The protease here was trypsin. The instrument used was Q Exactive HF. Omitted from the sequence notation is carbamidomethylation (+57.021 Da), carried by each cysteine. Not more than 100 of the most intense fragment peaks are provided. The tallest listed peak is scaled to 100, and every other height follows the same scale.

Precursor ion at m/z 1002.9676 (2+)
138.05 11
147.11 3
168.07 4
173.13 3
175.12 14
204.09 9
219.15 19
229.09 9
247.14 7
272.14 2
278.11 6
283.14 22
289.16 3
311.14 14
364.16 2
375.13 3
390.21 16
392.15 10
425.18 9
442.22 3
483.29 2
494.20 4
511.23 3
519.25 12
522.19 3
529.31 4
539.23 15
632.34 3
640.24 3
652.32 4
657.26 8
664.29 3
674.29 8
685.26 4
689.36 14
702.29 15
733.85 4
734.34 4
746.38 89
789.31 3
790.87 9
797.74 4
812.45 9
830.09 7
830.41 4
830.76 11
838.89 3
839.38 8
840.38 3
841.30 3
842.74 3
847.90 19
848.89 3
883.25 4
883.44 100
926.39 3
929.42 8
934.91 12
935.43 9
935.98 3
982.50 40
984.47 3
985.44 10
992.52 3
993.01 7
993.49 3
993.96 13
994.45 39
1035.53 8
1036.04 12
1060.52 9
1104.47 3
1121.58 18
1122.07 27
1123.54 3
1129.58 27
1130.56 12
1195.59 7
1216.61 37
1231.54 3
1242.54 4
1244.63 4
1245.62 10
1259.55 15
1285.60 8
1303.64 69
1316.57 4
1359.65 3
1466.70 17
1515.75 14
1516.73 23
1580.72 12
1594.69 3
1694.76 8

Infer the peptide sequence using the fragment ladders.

Precursor (2+) at m/z 1002.9676: neutral mass 2003.921 Da.

y series, read from the C-terminus, beginning at water plus a proton (19.018):
y1 175.12: +156.10 = R
y2 289.16: +114.04 = N
y3 390.21: +101.05 = T
y4 519.25: +129.04 = E
y5 632.34: +113.09 = L/I
y6 689.36: +57.02 = G
y7 746.38: +57.02 = G
y8 883.44: +137.06 = H
y9 982.50: +99.06 = V
y10 1129.58: +147.08 = F
y11 1216.61: +87.03 = S
y12 1303.64: +87.03 = S
y13 1466.70: +163.06 = Y
y14 1580.72: +114.02 = N
y15 1694.76: +114.04 = N
Remainder from the last y ion to MH+: 310.17 = an unresolved gap

b series read N-terminus first; origin at a proton (1.007):
b2 311.14: +310.13 = a gap consistent with F + Y
b3 425.18: +114.04 = N
b4 539.23: +114.05 = N
b5 702.29: +163.06 = Y
b6 789.31: +87.02 = S
b(n) 1259.55: +470.24 = an unresolved gap
b(n) 1316.57: +57.02 = G

So far the sequence reads [gap 310.13]NNYSSFVHGGLETNR, with masses in place of the unread parts. L = Leu or Ile.

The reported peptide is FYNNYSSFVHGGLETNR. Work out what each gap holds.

310.13 = FY (calculated 310.132)
The peptide's calculated mass is 2003.913 Da.

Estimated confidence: 99%
Ions assigned:
175.12,y1
289.16,y2
390.21,y3
519.25,y4
632.34,y5
689.36,y6
746.38,y7
883.44,y8
442.22,y8^2+
982.50,y9
1129.58,y10
1216.61,y11
1303.64,y12
652.32,y12^2+
1466.70,y13
733.85,y13^2+
1580.72,y14
790.87,y14^2+
1694.76,y15
847.90,y15^2+
929.42,y16^2+
311.14,b2
425.18,b3
539.23,b4
702.29,b5
789.31,b6
1259.55,b10
1316.57,b11
272.14,y2-NH3
1285.60,y12-H2O
838.89,y15-H2O^2+
839.38,y15-NH3^2+
522.19,b4-NH3
685.26,b5-NH3
1104.47,b9-H2O
1242.54,b10-NH3
283.14,a2
511.23,a4
674.29,a5
993.96,p-H2O^2+
994.45,p-NH3^2+
219.15,internal FV-CO
229.09,internal NN
247.14,internal FV
278.11,internal YN
392.15,internal YNN